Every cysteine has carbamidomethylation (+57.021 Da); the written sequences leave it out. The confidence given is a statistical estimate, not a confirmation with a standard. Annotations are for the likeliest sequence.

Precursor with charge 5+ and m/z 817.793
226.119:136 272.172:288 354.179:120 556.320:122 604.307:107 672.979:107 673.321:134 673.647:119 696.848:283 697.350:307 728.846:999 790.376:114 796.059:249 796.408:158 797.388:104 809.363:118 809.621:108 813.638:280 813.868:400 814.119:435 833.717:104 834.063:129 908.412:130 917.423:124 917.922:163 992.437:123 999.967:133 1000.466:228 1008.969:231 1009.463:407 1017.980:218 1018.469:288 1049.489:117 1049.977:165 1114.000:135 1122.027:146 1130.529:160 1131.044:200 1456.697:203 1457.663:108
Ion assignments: 272.172 (y2) | 354.179 (internal PQQ) | 556.320 (y5) | 696.848 (y14-64^2) | 697.350 (y14-64^2 M+1) | 728.846 (y14^2) | 917.423 (b15-17^2) | 917.922 (b15-17^2 M+1) | 1008.969 (b17-18^2) | 1009.463 (b17-17^2) | 1017.980 (b17^2) | 1122.027 (b19-17^2) | 1130.529 (b19^2) | 1456.697 (y14)
Peptide: QYEGPLHHYRPQQESPSPQQQLPPSSQAEGM[Oxidation]GQVPR
Reliability: tentative, 60%
Precursor neutral mass: 4083.929 Da

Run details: The peptides come from proteins digested with trypsin. Fragmentation was done with HCD.